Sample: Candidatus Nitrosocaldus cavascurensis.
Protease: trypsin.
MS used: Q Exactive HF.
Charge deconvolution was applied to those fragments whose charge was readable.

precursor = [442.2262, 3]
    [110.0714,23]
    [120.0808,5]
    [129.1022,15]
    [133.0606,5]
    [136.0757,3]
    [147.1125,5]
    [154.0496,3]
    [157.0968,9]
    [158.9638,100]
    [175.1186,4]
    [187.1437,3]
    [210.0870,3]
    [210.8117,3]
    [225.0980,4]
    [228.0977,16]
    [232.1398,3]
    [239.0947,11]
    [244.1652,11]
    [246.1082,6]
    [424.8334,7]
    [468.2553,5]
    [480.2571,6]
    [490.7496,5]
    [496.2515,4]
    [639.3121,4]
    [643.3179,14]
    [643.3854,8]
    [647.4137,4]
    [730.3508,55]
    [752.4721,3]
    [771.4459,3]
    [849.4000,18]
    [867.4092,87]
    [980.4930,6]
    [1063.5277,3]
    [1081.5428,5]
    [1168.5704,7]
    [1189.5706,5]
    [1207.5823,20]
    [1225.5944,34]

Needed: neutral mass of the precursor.
The value is 1323.657 Da, the product of (m/z − 1.00728) and 3.

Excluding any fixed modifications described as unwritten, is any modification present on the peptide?
Nope.

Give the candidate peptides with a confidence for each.
VGSTIHSYTFGR
Confidence: 99%

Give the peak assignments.
175.1186 = y1, 232.1398 = y2, 480.2571 = y4, 643.3179 = y5, 730.3508 = y6, 867.4092 = y7, 980.4930 = y8, 490.7496 = y8^2, 1081.5428 = y9, 1168.5704 = y10, 1225.5944 = y11, 157.0968 = b2, 849.4000 = y7-H2O, 1063.5277 = y9-H2O, 1207.5823 = y11-H2O, 129.1022 = a2, 225.0980 = HS internal, 228.0977 = GST-H2O internal, 246.1082 = GST internal, 110.0714 = imm(H), 120.0808 = imm(F), 136.0757 = imm(Y)